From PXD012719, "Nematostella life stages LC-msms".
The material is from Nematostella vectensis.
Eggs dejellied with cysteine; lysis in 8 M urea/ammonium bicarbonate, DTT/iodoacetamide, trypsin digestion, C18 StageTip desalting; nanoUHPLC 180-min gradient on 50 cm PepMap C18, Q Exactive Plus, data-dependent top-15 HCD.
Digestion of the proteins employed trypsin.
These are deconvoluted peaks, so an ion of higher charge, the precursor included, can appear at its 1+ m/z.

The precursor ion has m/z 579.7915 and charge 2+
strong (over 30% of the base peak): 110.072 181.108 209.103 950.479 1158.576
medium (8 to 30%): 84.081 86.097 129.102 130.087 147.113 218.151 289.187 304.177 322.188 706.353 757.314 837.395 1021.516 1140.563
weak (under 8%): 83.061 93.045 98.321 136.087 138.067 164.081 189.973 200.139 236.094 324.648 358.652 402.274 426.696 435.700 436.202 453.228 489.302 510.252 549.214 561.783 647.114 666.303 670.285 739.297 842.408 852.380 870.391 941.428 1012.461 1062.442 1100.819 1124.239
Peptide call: HALMGC(cam)SIAAK, 99%
Molecular formula: C48H83N15O14S2 | Theoretical neutral mass: 1157.5685 Da | Precursor mass error: -0.1 ppm | Bond coverage: 10 of 10 | Source protein: Uncharacterized protein (NEMVEDRAFT_v1g243450, A7S7W7) | Location: 208-218 | Taxon: Nematostella vectensis | Measured neutral mass: 1157.568 Da
Assignments: 147.113 y(1)+ | 218.151 y(2)+ | 289.187 y(3)+ | 402.274 y(4)+ | 489.302 y(5)+ | 706.353 y(7)+ | 837.395 y(8)+ | 950.479 y(9)+ | 1021.516 y(10)+ | 209.103 b(2)+ | 322.188 b(3)+ | 453.228 b(4)+ | 510.252 b(5)+ | 670.285 b(6)+ | 757.314 b(7)+ | 870.391 b(8)+ | 435.700 b(8)++ | 941.428 b(9)+ | 1012.461 b(10)+ | 129.102 y(1)-H2O+ | 130.087 y(1)-NH3+ | 200.139 y(2)-H2O+ | 304.177 b(3)-H2O+ | 739.297 b(7)-H2O+ | 852.380 b(8)-H2O+ | 426.696 b(8)-H2O++ | 181.108 a(2)+ | 1158.576 p+ | 84.081 imm K-NH3 | 86.097 imm L/I | 110.072 imm H